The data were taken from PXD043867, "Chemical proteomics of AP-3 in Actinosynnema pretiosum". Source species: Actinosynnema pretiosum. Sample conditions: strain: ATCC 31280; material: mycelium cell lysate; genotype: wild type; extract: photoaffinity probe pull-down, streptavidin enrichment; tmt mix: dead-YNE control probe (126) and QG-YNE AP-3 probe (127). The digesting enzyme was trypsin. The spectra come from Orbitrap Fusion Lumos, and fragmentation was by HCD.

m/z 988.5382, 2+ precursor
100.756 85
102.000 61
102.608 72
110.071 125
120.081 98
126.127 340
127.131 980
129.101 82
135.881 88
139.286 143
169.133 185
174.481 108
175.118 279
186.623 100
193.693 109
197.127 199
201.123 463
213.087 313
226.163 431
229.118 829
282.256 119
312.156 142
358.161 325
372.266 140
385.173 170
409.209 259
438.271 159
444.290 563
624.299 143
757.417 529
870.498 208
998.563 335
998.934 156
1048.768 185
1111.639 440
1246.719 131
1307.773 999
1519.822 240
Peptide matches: {"VEEVPDPVIQLPTDAVVR": 0.99}
Mods: none
Calculated mass: 1975.0626 Da
Mass error: -0.4 ppm
Matched intensity: 64%
Protein's organism: Actinosynnema pretiosum
Neutral mass: 1975.062 Da
Residues whose order the peaks leave open: V1-E2, P5-D6, P7-V8, P12-D14, A15-V17
Fragment annotation:
| m/z | ion |
|---|---|
| 175.118 | y1 |
| 444.290 | y4 |
| 757.417 | y7 |
| 870.498 | y8 |
| 998.563 | y9 |
| 1111.639 | y10 |
| 1307.773 | y12 |
| 1519.822 | y14 |
| 229.118 | b2 |
| 358.161 | b3 |
| 201.123 | a2 |
| 169.133 | int. VP-CO |
| 197.127 | int. VP |
| 213.087 | int. PD |
| 312.156 | int. VPD |
| 385.173 | int. PTDA |
| 409.209 | int. VPDP |
| 438.271 | int. PVIQ |